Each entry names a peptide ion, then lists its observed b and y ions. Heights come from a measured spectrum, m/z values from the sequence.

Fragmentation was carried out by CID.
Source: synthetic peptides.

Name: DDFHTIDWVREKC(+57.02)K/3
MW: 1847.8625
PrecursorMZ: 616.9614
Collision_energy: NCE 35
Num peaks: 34
218.123 1 y_3++
231.061 6 b_2+
258.098 7 b_4++
307.143 9 y_2+
365.164 1 b_6++
378.130 5 b_3+
410.229 2 y_6++
422.677 1 b_7++
435.238 5 y_3+
503.269 100 y_7++
515.188 22 b_4+
564.281 12 y_4+
565.251 10 b_9++
617.324 1 y_9++
643.302 3 b_10++
667.848 88 y_10++
707.823 8 b_11++
720.382 12 y_5+
729.320 12 b_6+
736.377 64 y_11++
771.870 16 b_12++
809.912 19 y_12++
819.451 6 y_6+
844.347 43 b_7+
851.886 29 b_13++
867.425 5 y_13++
1005.530 5 y_7+
1030.427 5 b_8+
1120.557 3 y_8+
1129.495 1 b_9+
1233.641 1 y_9+
1285.596 1 b_10+
1334.688 1 y_10+
1414.639 1 b_11+

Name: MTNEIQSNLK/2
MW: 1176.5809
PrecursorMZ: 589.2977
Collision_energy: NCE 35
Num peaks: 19
233.095 21 b_2+
260.197 6 y_2+
295.169 1 y_5++
347.138 6 b_3+
374.240 14 y_3+
416.232 2 y_7++
461.272 62 y_4+
473.254 27 y_8++
476.181 45 b_4+
523.777 30 y_9++
589.330 1 y_5+
702.414 92 y_6+
717.324 28 b_6+
804.356 6 b_7+
831.457 34 y_7+
918.399 5 b_8+
945.500 100 y_8+
1031.483 12 b_9+
1046.548 17 y_9+

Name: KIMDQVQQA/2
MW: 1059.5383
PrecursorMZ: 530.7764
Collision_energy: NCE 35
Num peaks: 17
218.114 6 y_2+
242.186 13 b_2+
346.172 1 y_3+
358.194 1 b_6++
373.227 1 b_3+
422.223 38 b_7++
445.241 5 y_4+
486.253 100 b_8++
488.254 2 b_4+
573.299 1 y_5+
616.312 1 b_5+
688.326 1 y_6+
715.381 1 b_6+
819.367 1 y_7+
843.439 17 b_7+
932.451 1 y_8+
971.498 2 b_8+

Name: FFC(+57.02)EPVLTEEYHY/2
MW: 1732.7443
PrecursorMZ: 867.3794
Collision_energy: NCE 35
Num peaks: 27
295.144 11 b_2+
319.140 4 y_2+
421.172 1 y_6++
455.175 27 b_3+
482.203 6 y_3+
527.248 1 y_8++
575.774 3 y_9++
584.217 31 b_4+
611.246 10 y_4+
640.296 3 y_10++
681.270 2 b_5+
740.289 21 y_5+
776.842 2 b_12++
780.339 16 b_6+
793.845 3 y_12++
841.336 47 y_6+
893.423 17 b_7+
954.420 27 y_7+
994.470 9 b_8+
1053.489 5 y_8+
1123.513 4 b_9+
1150.542 100 y_9+
1252.555 2 b_10+
1279.584 19 y_10+
1415.619 1 b_11+
1439.615 8 y_11+
1552.678 1 b_12+

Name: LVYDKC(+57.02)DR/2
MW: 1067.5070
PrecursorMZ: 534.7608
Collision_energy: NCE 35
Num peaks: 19
175.119 5 y_1+
213.160 10 b_2+
289.639 4 y_4++
290.146 4 y_2+
310.176 1 b_5++
347.153 2 y_5++
376.223 1 b_3+
390.191 1 b_6++
428.685 100 y_6++
450.177 11 y_3+
478.219 22 y_7++
491.250 6 b_4+
578.271 19 y_4+
619.345 1 b_5+
693.298 19 y_5+
779.376 1 b_6+
856.362 55 y_6+
894.403 10 b_7+
955.430 1 y_7+

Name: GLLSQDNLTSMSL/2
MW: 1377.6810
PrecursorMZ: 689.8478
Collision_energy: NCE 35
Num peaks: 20
219.134 42 y_2+
284.197 33 b_3+
350.174 18 y_3+
371.229 11 b_4+
437.206 53 y_4+
499.287 26 b_5+
538.254 100 y_5+
614.314 25 b_6+
651.338 34 y_6+
728.357 13 b_7+
765.381 18 y_7+
841.441 70 b_8+
880.408 41 y_8+
942.489 85 b_9+
1008.467 15 y_9+
1029.521 31 b_10+
1095.499 72 y_10+
1160.562 84 b_11+
1208.583 2 y_11+
1247.594 16 b_12+

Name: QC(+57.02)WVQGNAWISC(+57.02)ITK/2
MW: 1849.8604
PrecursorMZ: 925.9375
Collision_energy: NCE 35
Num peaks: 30
289.096 5 b_2+
361.245 5 y_3+
475.176 9 b_3+
521.275 12 y_4+
574.244 13 b_4+
575.290 2 y_10++
608.307 76 y_5+
639.319 4 y_11++
688.853 3 y_12++
702.303 8 b_5+
721.391 36 y_6+
759.324 3 b_6+
781.893 12 y_13++
861.908 5 y_14++
873.367 6 b_7+
907.471 60 y_7+
944.404 2 b_8+
978.508 24 y_8+
1092.551 16 y_9+
1130.484 8 b_9+
1149.572 100 y_10+
1243.568 18 b_10+
1277.631 82 y_11+
1330.600 6 b_11+
1376.699 30 y_12+
1490.630 1 b_12+
1562.778 27 y_13+
1603.714 5 b_13+
1704.762 3 b_14+
1722.809 1 y_14+

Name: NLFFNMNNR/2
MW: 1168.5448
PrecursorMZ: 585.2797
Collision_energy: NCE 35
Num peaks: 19
175.119 1 y_1+
228.134 21 b_2+
267.626 1 y_4++
289.162 4 y_2+
375.203 55 b_3+
398.182 1 y_6++
403.205 18 y_3+
471.716 24 y_7++
522.271 12 b_4+
528.258 8 y_8++
534.245 15 y_4+
636.314 4 b_5+
648.288 39 y_5+
767.354 6 b_6+
795.357 97 y_6+
881.397 2 b_7+
942.425 100 y_7+
995.440 1 b_8+
1055.509 1 y_8+

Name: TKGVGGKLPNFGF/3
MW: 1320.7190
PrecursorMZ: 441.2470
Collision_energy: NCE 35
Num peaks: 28
144.089 1 b_3++
166.086 24 y_1+
222.134 1 b_5++
223.108 12 y_2+
230.150 1 b_2+
287.171 1 b_3+
314.692 4 b_7++
370.176 8 y_3+
371.235 17 b_8++
386.240 28 b_4+
411.729 1 y_7++
419.761 4 b_9++
443.261 1 b_5+
468.751 1 y_9++
476.782 26 b_10++
484.219 2 y_4+
500.283 1 b_6+
518.285 1 y_10++
546.795 1 y_11++
550.317 57 b_11++
578.827 100 b_12++
581.272 9 y_5+
628.378 1 b_7+
694.356 3 y_6+
741.462 1 b_8+
822.451 1 y_7+
838.515 1 b_9+
879.472 1 y_8+

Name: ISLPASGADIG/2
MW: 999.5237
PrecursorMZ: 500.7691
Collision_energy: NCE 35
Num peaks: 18
189.123 10 y_2+
201.123 10 b_2+
304.150 22 y_3+
314.207 13 b_3+
375.187 9 y_4+
411.260 10 b_4+
432.209 49 y_5+
482.297 100 b_5+
519.241 51 y_6+
569.329 40 b_6+
590.278 8 y_7+
626.351 10 b_7+
687.331 70 y_8+
697.388 50 b_8+
800.415 2 y_9+
812.415 84 b_9+
887.447 1 y_10+
925.499 3 b_10+

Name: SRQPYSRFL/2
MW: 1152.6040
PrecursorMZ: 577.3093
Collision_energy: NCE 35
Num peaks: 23
235.130 1 b_4++
244.140 31 b_2+
279.170 10 y_2+
316.661 1 b_5++
343.187 2 y_5++
360.177 2 b_6++
372.199 23 b_3+
391.713 3 y_6++
435.271 5 y_3+
438.228 72 b_7++
455.743 1 y_7++
469.252 3 b_4+
511.762 18 b_8++
522.303 17 y_4+
533.793 6 y_8++
632.315 24 b_5+
685.367 9 y_5+
719.347 11 b_6+
782.420 100 y_6+
875.448 2 b_7+
910.478 43 y_7+
1022.517 1 b_8+
1066.579 1 y_8+